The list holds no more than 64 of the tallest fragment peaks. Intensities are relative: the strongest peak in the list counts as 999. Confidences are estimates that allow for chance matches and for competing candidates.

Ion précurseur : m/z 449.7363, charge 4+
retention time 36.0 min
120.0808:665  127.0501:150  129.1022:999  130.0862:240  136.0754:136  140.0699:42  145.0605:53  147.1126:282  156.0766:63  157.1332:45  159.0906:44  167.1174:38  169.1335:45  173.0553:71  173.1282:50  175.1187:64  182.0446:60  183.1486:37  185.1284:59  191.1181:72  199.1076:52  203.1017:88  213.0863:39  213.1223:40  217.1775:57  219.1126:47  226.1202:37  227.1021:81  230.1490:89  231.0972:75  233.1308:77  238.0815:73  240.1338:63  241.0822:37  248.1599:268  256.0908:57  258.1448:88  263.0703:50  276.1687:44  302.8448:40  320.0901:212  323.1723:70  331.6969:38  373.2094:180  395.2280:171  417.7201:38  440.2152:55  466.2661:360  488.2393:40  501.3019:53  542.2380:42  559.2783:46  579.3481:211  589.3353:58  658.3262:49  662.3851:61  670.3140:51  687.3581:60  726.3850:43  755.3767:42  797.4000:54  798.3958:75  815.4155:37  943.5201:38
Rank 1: KTEEAFFKQGEKPEK, 0.99
PTMs: none
Calculated mass: 1794.9152 Da
Mass error: +0.5 ppm
Intensity explained: 45%
Neutral mass: 1794.916 Da
Order not shown by the fragments: K1-T2, G10-E11, P13-E14
Matched peaks:
120.0808 Imm-F
129.1022 y1-H2O
130.0862 y1-NH3
147.1126 y1
213.1223 b2-NH3
230.1490 b2
258.1448 y2-H2O
373.2094 y3
488.2393 b4
501.3019 y4
542.2380 b5-NH3
559.2783 b5
687.3581 y6
797.4000 y7-H2O
798.3958 y7-NH3
815.4155 y7
943.5201 y8

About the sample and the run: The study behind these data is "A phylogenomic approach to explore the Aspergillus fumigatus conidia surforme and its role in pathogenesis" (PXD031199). Sample conditions: material: conidial surface peptides (trypsin shaving); medium: potato dextrose agar. The proteins were cleaved with trypsin. Acquisition was done on Q Exactive HF.